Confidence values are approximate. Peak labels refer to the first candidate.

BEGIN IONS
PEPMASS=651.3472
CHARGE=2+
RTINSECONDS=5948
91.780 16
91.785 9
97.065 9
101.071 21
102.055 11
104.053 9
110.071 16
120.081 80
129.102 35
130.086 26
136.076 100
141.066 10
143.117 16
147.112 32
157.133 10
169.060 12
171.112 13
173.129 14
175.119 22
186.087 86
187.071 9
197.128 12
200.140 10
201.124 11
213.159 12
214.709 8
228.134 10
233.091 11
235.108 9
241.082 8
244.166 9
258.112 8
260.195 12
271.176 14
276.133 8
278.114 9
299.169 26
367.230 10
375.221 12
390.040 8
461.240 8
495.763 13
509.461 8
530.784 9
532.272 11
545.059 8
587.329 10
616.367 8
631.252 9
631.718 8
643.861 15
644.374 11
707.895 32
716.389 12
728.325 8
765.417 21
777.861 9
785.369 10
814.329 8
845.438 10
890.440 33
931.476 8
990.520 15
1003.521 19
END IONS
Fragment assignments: [(147.112, "y1"), (260.195, "y2"), (375.221, "y3"), (616.367, "y5"), (890.440, "y7"), (1003.521, "y8"), (186.087, "b2"), (299.169, "b3"), (129.102, "y1-H2O"), (130.086, "y1-NH3"), (169.060, "b2-NH3"), (271.176, "a3"), (101.071, "Imm-Q")]
What it could be:
* ANIINC(cam)LQDLK (confidence 99%)
Monoisotopic mass: 1300.6809 Da | From protein: Damage-control phosphatase ARMT1 (Armt1, A6H630) | Position in protein: 207-217 | Organism: Mus musculus

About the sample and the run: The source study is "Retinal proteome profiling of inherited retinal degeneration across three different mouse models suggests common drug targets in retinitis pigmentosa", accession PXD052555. Material from Mus musculus was analysed. Sample conditions: material: retina; genotype: wild type; health: healthy; time: postnatal day 38; setting: dark rearing to postnatal day 28, then cyclic light rearing for 9 days; sex: female. Protein digestion was performed with trypsin. Fragmentation by HCD; spectra measured on Q Exactive.